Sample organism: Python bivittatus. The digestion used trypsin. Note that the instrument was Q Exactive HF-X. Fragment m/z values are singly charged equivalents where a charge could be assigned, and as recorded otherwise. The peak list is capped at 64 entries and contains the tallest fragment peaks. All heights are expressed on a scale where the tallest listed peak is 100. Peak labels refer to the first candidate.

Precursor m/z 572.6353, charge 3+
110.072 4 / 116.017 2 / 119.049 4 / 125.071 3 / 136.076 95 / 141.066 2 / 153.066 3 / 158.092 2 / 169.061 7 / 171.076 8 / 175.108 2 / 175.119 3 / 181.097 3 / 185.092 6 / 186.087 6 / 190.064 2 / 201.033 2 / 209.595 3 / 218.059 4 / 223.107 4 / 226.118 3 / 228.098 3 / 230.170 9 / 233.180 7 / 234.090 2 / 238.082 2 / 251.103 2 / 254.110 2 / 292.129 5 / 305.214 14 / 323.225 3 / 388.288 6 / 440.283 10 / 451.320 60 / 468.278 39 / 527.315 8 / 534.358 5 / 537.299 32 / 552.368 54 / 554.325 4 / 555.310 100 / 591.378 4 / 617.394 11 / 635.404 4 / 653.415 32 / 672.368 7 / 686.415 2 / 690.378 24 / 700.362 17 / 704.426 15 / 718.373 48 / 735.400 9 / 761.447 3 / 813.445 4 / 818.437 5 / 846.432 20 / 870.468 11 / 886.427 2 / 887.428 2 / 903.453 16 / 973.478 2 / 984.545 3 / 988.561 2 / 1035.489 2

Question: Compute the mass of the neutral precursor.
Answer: Multiplying (m/z − 1.00728) by 3 gives a neutral mass of 1714.884 Da.

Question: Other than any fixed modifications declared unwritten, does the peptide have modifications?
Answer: Yes, it has a TMTpro tag on the N-terminus, carbamidomethylation on C6 and a TMTpro tag on K9.

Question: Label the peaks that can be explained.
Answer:
immonium Y	136.076
internal QG-CO	158.092
internal QG	186.087
internal GC(+57.02)-CO	190.064
internal GC(+57.02)	218.059
internal SY-CO	223.107
internal SY	251.103
internal YQ	292.129
tag ion	305.214
a1+	440.283
y1+	451.320
b1+	468.278
a2+	527.315
y2-H2O+	534.358
b2-H2O+	537.299
y2+	552.368
b2+	555.310
y3-H2O+	635.404
y3+	653.415
a3+	690.378
b3-H2O+	700.362
b3+	718.373
y4+	813.445
a4+	818.437
b4+	846.432
y5+	870.468
b5-NH3+	886.427
b5-NH3+ M+1	887.428
b5+	903.453

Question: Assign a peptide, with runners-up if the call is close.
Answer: (+304.21)-YSYQGC(+57.02)TTK(+304.21) - confident, 99%

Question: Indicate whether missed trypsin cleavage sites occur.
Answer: It has none.

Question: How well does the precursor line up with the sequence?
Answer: -0.3 ppm, based on a calculated m/z of 572.6355.

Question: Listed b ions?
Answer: b1, b2, b3, b4 and b5.